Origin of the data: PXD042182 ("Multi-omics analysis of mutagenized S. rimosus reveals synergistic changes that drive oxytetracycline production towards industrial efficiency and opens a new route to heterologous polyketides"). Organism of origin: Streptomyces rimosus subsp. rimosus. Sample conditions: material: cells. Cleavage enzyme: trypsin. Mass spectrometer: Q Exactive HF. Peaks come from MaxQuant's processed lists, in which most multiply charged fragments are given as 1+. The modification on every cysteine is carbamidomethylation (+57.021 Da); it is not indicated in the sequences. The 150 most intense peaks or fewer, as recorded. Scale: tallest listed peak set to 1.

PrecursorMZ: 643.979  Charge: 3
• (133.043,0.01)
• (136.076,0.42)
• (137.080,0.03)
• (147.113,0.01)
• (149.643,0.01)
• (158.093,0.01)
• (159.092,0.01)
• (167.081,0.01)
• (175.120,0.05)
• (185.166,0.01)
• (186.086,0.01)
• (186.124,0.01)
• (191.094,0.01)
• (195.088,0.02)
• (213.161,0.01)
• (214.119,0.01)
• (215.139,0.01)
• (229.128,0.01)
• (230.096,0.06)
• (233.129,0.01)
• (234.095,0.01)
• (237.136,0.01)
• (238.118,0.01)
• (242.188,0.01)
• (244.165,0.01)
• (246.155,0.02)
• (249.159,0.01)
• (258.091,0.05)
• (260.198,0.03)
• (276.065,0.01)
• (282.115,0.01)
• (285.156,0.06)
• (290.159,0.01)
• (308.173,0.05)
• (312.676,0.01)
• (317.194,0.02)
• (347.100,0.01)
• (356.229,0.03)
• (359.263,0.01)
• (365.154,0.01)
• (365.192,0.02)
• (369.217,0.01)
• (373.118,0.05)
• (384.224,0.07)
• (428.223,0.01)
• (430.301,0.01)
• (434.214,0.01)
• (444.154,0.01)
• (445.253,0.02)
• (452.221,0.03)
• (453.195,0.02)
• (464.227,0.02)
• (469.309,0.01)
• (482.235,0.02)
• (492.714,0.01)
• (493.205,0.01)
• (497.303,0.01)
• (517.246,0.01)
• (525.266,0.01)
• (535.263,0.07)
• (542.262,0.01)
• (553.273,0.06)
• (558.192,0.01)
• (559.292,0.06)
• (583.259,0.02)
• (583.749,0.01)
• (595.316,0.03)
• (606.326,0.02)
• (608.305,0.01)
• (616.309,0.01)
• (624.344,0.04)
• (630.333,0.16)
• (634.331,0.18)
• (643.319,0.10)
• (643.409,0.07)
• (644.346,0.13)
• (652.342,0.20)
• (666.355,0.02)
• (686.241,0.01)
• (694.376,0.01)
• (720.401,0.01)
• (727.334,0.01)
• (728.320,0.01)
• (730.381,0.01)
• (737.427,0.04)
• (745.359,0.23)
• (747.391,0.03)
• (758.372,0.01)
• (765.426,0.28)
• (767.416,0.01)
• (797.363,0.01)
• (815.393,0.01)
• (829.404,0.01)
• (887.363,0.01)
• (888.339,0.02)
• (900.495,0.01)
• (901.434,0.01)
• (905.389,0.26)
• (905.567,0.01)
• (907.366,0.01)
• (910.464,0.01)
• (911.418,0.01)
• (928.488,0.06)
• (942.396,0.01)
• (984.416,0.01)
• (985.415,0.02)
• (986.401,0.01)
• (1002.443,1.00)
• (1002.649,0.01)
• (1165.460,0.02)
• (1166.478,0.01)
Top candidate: AVHGSTVLYPCDANQAAR
Confidence: near certain, 99%
Mods: only the fixed ones | Monoisotopic mass: 1928.9163 Da | Bonds covered: 15 of 17 | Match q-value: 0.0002 | From protein: Transketolase 2 (tktB, A0ABY3YVY9) | Residues: 438-455 | Organism: Streptomyces rimosus
Assigned peaks: 133.043 is immonium C(cam), 136.076 is immonium Y, 137.080 is immonium Y isotope, 158.093 is y1-NH3, 175.120 is y1, 185.166 is internal-VL-CO, 186.086 is internal-AN, 195.088 is internal-HG, 213.161 is internal-VL, 229.128 is y2-NH3, 230.096 is internal-PC-CO, 237.136 is internal-VH, 246.155 is y2, 258.091 is internal-PC, 276.065 is internal-CD, 290.159 is b3-H2O, 308.173 is b3, 317.194 is y3, 347.100 is internal-CDA, 365.192 is b4, 373.118 is internal-PCD, 428.223 is y4-NH3, 434.214 is b5-H2O, 444.154 is internal-PCDA, 445.253 is y4, 452.221 is b5, 453.195 is y8^2, 535.263 is b6-H2O, 553.273 is b6, 559.292 is y5, 583.259 is y10^2, 624.344 is a7, 630.333 is y6, 634.331 is b7-H2O, 652.342 is b7, 737.427 is a8, 745.359 is y7, 765.426 is b8, 900.495 is a9, 905.389 is y8, 928.488 is b9, 985.415 is y9-NH3, 1002.443 is y9